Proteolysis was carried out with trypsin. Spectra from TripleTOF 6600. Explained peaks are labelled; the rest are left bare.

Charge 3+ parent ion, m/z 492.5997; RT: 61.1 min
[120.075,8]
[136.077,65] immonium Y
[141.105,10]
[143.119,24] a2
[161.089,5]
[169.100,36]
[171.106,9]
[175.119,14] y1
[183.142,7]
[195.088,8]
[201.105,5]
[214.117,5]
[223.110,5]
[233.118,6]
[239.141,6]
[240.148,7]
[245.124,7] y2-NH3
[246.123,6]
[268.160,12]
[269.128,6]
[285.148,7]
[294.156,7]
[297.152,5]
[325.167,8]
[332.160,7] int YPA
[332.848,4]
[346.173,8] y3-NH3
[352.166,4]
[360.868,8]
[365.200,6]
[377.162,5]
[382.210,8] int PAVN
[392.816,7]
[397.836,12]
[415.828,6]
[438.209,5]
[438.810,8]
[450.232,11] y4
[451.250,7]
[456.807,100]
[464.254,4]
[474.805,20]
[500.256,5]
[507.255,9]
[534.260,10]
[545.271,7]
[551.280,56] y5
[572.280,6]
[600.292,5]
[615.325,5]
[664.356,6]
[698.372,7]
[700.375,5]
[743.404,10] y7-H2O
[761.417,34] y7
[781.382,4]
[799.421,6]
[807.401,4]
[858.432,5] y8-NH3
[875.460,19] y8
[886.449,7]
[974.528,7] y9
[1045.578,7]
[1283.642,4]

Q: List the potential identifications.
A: GIYPAVNPLTSTSR, 99%